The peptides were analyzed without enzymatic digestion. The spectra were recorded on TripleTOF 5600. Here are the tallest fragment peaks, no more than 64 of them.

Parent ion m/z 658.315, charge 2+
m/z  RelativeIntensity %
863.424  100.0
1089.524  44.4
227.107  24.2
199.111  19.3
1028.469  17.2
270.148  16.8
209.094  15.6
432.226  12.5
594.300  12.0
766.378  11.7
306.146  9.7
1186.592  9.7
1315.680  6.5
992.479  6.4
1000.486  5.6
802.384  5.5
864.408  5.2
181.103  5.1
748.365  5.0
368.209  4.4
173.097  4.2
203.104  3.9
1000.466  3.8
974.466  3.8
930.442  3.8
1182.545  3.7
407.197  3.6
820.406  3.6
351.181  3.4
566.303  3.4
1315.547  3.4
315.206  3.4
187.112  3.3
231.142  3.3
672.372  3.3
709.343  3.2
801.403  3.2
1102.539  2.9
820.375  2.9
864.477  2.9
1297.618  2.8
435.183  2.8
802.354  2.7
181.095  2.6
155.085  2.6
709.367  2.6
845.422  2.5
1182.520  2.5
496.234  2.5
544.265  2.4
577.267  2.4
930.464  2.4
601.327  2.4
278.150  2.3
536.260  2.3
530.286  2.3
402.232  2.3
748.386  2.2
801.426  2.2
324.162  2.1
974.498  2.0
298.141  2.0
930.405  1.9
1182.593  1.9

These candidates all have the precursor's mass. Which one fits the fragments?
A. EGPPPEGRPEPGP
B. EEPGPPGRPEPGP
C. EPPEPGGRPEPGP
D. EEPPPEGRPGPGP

C, peptide EPPEPGGRPEPGP. The number of matched b and y ions is 6 for A, 6 for B, 13 for C and 6 for D.

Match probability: 99%
Ion assignments:
173.10,y2+
270.15,y3+
496.23,y5+
709.37,y7+
766.38,y8+
863.42,y9+
432.23,y9++
992.48,y10+
1089.52,y11+
1186.59,y12+
227.11,b2+
324.16,b3+
820.41,b8+
155.09,y2-H2O+
748.37,y8-H2O+
845.42,y9-H2O+
974.47,y10-H2O+
536.26,y11-H2O++
209.09,b2-H2O+
306.15,b3-H2O+
435.18,b4-H2O+
802.38,b8-H2O+
1028.47,b10-H2O+
1182.55,b12-H2O+
199.11,a2+
368.21,internal PGGR
594.30,internal PEPGGR